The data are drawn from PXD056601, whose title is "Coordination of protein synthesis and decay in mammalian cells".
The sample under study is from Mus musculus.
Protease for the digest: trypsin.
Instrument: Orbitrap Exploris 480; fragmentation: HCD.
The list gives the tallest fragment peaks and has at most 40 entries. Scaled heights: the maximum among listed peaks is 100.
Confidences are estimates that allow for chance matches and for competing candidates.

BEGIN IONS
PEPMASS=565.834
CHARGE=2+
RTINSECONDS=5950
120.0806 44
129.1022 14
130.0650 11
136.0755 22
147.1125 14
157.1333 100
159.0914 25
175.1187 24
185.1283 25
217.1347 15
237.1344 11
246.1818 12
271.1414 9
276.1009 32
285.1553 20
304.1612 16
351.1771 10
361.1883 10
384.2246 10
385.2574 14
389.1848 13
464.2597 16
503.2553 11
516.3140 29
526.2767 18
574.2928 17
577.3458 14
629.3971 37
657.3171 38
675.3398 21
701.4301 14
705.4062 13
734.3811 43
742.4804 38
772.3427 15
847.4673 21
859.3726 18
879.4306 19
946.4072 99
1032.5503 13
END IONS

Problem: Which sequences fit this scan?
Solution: SGMIILGGGVVK
Match confidence: very strong

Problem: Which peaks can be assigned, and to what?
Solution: 742.4804 (y8) | 629.3971 (y7) | 276.1009 (b3) | 516.3140 (y6) | 129.1022 (y1-H2O) | 147.1125 (y1) | 389.1848 (b4) | 246.1818 (y2) | 361.1883 (a4)
Further peaks fit a co-eluting peptide: AISSDMFFGR [z=2] - 175.1187 (y1) | 185.1283 (b2) | 526.2767 (y4) | 657.3171 (y5) | 772.3427 (y6) | 859.3726 (y7) | 946.4072 (y8)